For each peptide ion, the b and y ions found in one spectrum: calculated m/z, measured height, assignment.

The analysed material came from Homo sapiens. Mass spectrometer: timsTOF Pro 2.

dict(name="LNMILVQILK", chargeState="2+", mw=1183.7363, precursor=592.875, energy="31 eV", mz_array=[228.134, 359.175, 472.259, 501.340, 600.408, 713.492, 812.470, 826.576, 925.554, 957.617, 1071.659], intensity_array=[100, 77, 50, 74, 100, 63, 31, 62, 70, 67, 50], annotation=["b2", "b3", "b4", "y4", "y5", "y6", "b7", "y7", "b8", "y8", "y9"])

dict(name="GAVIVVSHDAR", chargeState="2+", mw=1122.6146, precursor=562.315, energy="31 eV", mz_array=[228.134, 246.156, 341.218, 361.183, 440.287, 498.242, 539.355, 585.274, 626.387, 684.342, 783.411, 878.473, 896.495, 995.563], intensity_array=[19, 26, 25, 25, 30, 36, 20, 43, 19, 100, 50, 11, 37, 9], annotation=["b3", "y2", "b4", "y3", "b5", "y4", "b6", "y5", "b7", "y6", "y7", "b9", "y8", "y9"])

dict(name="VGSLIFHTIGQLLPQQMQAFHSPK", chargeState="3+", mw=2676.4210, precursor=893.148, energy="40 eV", mz_array=[357.213, 470.297, 577.322, 633.864, 649.819, 686.362, 690.406, 814.421, 855.472, 932.511, 968.556, 1073.520, 1104.573, 1153.636, 1298.631, 1379.805], intensity_array=[100, 45, 86, 76, 59, 42, 34, 72, 53, 34, 62, 18, 15, 51, 71, 67], annotation=["b4", "b5", "b11 2+", "b12 2+", "y11 2+", "y6", "b13 2+", "y7", "b8", "b17 2+", "b9", "y9", "y19 2+", "b11", "y11", "b13"])

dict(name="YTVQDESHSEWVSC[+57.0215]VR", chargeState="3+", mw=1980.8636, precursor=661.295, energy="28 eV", mz_array=[265.118, 310.663, 364.187, 403.703, 521.250, 607.272, 620.318, 623.785, 681.784, 688.307, 745.820, 806.398, 809.849, 859.384, 909.907, 935.440, 960.406, 1022.472], intensity_array=[16, 76, 47, 62, 57, 19, 52, 54, 72, 71, 74, 64, 43, 100, 38, 17, 34, 45], annotation=["b2", "y5 2+", "b3", "y6 2+", "y4", "b5", "y5", "y10 2+", "b11 2+", "y11 2+", "y12 2+", "y6", "y13 2+", "y14 2+", "y15 2+", "y7", "b8", "y8"])

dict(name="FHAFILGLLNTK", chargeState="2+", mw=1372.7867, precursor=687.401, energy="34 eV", mz_array=[285.135, 356.172, 362.203, 503.240, 616.324, 645.393, 729.408, 758.477, 871.561, 899.514, 1012.598, 1018.630, 1089.667], intensity_array=[71, 100, 55, 81, 47, 78, 59, 39, 25, 77, 37, 35, 41], annotation=["b2", "b3", "y3", "b4", "b5", "y6", "b6", "y7", "y8", "b8", "b9", "y9", "y10"])

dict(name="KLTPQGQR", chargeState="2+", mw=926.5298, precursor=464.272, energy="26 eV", mz_array=[343.234, 360.199, 488.258, 585.310, 686.358, 753.425, 799.442], intensity_array=[40, 61, 60, 100, 54, 52, 48], annotation=["b3", "y3", "y4", "y5", "y6", "b7", "y7"])

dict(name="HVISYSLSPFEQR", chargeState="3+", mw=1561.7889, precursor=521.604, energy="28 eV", mz_array=[303.178, 338.674, 350.219, 432.220, 437.251, 444.235, 579.289, 600.314, 607.296, 676.341, 687.346, 713.372, 763.373, 800.430, 887.462], intensity_array=[39, 84, 40, 58, 76, 25, 60, 45, 49, 100, 20, 34, 58, 51, 25], annotation=["y2", "y5 2+", "b3", "y3", "b4", "b8 2+", "y4", "b5", "y10 2+", "y5", "b6", "y12 2+", "y6", "b7", "b8"])